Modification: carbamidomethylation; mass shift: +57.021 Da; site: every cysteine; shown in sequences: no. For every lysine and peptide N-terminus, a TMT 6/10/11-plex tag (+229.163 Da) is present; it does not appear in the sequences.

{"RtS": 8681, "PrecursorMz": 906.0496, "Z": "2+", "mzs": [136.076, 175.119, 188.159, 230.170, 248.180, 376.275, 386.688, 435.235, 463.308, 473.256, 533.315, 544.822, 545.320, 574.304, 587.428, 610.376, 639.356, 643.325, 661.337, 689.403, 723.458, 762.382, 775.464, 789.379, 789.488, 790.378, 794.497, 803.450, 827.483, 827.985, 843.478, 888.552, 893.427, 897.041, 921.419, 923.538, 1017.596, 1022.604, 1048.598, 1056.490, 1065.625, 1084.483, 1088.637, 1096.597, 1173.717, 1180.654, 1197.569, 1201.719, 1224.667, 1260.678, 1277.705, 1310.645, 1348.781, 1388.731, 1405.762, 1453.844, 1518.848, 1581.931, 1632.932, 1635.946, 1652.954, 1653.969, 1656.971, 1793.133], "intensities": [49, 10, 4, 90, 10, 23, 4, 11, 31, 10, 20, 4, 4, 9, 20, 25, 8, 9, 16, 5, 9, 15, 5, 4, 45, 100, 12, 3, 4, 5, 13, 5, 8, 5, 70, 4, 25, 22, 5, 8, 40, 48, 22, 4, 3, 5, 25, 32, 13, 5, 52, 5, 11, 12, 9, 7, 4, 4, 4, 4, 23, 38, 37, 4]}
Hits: {"KSDVEAIFSK": "99%"}
Modified residues: only the fixed ones
Formula: C74[13C]12H142N15[15N]3O23
Calculated mass: 1810.0809 Da
Mass error: +2.1 ppm
Cleavages seen: 8 of 9
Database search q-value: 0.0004
Order not shown by the fragments: S2-D3
Peak identities: 230.170 cleaved tag, 376.275 y1, 463.308 y2, 544.822 b6++, 545.320 b6++ isotope, 587.428 b1, 610.376 y3, 723.458 y4, 789.488 b3, 794.497 y5, 888.552 b4, 897.041 parent-H2O++, 923.538 y6, 1017.596 b5, 1022.604 y7, 1088.637 b6, 1173.717 a7, 1201.719 b7, 1224.667 y9, 1348.781 b8
Further peaks fit a co-eluting peptide: GGETSEMYLIQPDSSVKPYR [z=3] - 175.119 y1, 435.235 y3, 473.256 b3, 574.304 b4, 661.337 b5, 790.378 b6, 921.419 b7, 1065.625 y7, 1084.483 b8, 1180.654 y8, 1197.569 b9, 1277.705 y9, 1310.645 b10, 1405.762 y10, 1518.848 y11

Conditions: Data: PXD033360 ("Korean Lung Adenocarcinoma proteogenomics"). The sample was sourced from Homo sapiens. Recorded for this sample: material: lung tissue; clinical group: never-smoker lung adenocarcinoma without EGFR or ALK alteration; extract: tryptic peptides, high-pH reversed-phase fraction, global proteome; fraction: 14. Enzymatic digestion was performed using trypsin. Instrument: Q Exactive; fragmentation: HCD.